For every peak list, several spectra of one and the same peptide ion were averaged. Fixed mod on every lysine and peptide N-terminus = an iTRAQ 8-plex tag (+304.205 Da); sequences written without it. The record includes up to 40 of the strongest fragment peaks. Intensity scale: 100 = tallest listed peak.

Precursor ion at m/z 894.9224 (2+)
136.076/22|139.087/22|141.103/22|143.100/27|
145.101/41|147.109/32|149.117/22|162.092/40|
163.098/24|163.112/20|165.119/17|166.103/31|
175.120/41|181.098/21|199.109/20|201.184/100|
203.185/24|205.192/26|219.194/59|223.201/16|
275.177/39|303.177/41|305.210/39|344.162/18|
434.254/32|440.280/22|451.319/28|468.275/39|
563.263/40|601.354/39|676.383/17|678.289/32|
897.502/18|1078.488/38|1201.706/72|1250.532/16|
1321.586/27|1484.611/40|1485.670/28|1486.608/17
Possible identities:
1. YAGDATLDDMEQR	confident, 99%
Chemical formula: C67[13C]7H117N20[15N]O28S
Calculated mass: 1787.8303 Da
Matched intensity: 28%
Residues the ladder does not order: G3-D4, A5-D8, M10-E11
Matched peaks: y1 at 175.120, y2 at 303.177, y4 at 563.263, y5 at 678.289, y9 at 1078.488, y11 at 1250.532, y12 at 1321.586, b1 at 468.275, a1 at 440.280, imm Y at 136.076, intact tag at 305.210

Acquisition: Organism: Escherichia coli. Tandem mass spectra were obtained by HCD.